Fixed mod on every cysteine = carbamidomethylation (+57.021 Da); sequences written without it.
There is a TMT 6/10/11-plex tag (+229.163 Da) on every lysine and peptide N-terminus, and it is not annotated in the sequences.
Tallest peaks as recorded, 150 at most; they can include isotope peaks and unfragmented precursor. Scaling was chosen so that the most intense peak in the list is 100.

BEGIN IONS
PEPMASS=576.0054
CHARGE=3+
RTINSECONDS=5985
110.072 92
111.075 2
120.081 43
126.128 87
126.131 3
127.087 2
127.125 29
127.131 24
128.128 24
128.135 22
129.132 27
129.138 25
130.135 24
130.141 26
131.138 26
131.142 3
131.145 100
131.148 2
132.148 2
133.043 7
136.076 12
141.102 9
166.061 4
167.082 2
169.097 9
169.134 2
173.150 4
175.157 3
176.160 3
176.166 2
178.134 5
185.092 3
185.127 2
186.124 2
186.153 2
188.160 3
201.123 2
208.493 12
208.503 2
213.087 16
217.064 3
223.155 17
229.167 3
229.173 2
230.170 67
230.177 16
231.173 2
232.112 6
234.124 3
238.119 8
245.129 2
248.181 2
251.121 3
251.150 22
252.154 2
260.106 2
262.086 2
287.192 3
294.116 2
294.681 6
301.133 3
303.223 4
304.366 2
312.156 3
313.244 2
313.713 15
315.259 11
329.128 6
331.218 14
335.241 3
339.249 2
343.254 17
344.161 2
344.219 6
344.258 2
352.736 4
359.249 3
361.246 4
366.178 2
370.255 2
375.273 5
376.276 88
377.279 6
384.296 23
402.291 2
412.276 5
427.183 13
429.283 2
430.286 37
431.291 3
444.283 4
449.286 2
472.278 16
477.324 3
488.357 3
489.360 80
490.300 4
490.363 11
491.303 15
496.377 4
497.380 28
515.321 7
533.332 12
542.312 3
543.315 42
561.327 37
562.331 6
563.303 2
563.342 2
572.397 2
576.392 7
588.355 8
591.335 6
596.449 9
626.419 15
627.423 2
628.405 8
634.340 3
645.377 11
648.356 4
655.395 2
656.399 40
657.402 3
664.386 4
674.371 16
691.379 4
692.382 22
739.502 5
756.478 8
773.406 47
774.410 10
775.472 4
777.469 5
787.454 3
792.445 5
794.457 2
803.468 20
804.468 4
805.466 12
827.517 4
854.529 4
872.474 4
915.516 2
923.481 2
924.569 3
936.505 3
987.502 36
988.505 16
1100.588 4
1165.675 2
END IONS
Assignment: ISMPDVDLHLK
Conf.: 99%
Chemical formula: C72[13C]8H134N16[15N]2O21S; Mass error: +2.5 ppm; Explained intensity: 68%; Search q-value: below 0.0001; Neutral mass: 1724.994 Da; Order taken from the database: P4-D5
Fragment assignments: immonium H = 110.072, immonium H 13C = 111.075, tag reporter = 126.128, tag reporter = 126.131, tag reporter = 127.125, tag reporter = 127.131, tag reporter = 128.128, tag reporter = 128.135, tag reporter = 129.132, tag reporter = 129.138, tag reporter = 130.135, tag reporter = 130.141, tag reporter = 131.138, tag reporter = 131.142, tag reporter = 131.145, tag reporter = 131.148, tag reporter 13C = 132.148, internal PD-CO = 185.092, internal PD = 213.087, internal LH-CO = 223.155, cleaved tag = 230.170, cleaved tag 13C = 231.173, internal LH = 251.150, internal LH 13C = 252.154, internal PDV = 312.156, y3++ = 313.713, a1 = 315.259, b1 = 343.254, b1 13C = 344.258, y1-NH3 = 359.249, internal DLH = 366.178, y4++ = 370.255, y1 = 376.276, y1 13C = 377.279, a2 = 402.291, b2-H2O = 412.276, internal PDVD = 427.183, b2 = 430.286, b2 13C = 431.291, y2 = 489.360, y2 13C = 490.363, a3 = 533.332, b3-H2O = 543.315, b3 = 561.327, b3 13C = 562.331, y3 = 626.419, y3 13C = 627.423, y10++ = 692.382, y4 = 739.502, b5 = 773.406, b5 13C = 774.410, y5 = 854.529, b6 = 872.474, b7 = 987.502, b7 13C = 988.505, b8 = 1100.588, y8 = 1165.675
Apparently also in the isolation window: TPYTIMFGPDK, charge 3, m/z 576.65; its peaks: y2 = 491.303, y3 = 588.355, b3 = 591.335, y4 = 645.377, y5 = 792.445, b5 = 805.466, y6 = 923.481, b6 = 936.505

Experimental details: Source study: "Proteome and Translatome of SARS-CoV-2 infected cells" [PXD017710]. The origin of the sample is Homo sapiens. Sample conditions: run type: fraction series; material: cells; fraction: 7. The proteins had been digested by trypsin. The instrument was Q Exactive HF, and the fragmentation method was HCD.